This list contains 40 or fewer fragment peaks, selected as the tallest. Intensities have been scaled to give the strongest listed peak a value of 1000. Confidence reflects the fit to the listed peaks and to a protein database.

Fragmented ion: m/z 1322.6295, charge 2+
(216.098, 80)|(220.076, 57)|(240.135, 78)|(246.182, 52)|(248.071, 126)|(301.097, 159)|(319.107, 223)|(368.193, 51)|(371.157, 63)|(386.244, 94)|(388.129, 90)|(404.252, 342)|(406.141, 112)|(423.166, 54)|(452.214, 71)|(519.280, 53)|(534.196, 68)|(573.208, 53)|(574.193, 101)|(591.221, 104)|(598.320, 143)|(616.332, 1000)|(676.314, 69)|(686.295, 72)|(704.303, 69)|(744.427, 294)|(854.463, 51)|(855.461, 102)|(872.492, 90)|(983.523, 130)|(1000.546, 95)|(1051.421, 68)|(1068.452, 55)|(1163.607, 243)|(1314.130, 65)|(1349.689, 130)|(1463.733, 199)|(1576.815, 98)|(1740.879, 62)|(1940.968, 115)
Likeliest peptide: C[Carbamidomethyl]SASQGISNYLNWYQQKPDGTVK
Estimated probability: 99%
Alternatives: -
Modified residues: carbamidomethylation on C1 | Formula: C115H174N32O38S | Theoretical neutral mass: 2643.2388 Da | Error: +2.2 ppm | Matched intensity: 92% | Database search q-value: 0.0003 | Termini: one end was not made by the enzyme | Residues the ladder does not order: C1-S2, S8-Y10, G20-T21, V22-K23
Peak assignments: 216.098 -> internal-SQ | 220.076 -> a2 | 246.182 -> y2 | 248.071 -> b2 | 301.097 -> b3-H2O | 319.107 -> b3 | 371.157 -> internal-PDGT | 386.244 -> y4-H2O | 388.129 -> b4-H2O | 404.252 -> y4 | 406.141 -> b4 | 519.280 -> y5 | 534.196 -> b5 | 573.208 -> b6-H2O | 574.193 -> b6-NH3 | 591.221 -> b6 | 598.320 -> y6-H2O | 616.332 -> y6 | 676.314 -> a7 | 686.295 -> b7-H2O | 704.303 -> b7 | 744.427 -> y7 | 855.461 -> y8-NH3 | 872.492 -> y8 | 983.523 -> y9-NH3 | 1000.546 -> y9 | 1051.421 -> b10-NH3 | 1068.452 -> b10 | 1163.607 -> y10 | 1349.689 -> y11 | 1463.733 -> y12 | 1576.815 -> y13 | 1940.968 -> y16

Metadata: Protein digestion was performed with trypsin. Acquisition: HCD on Q Exactive HF.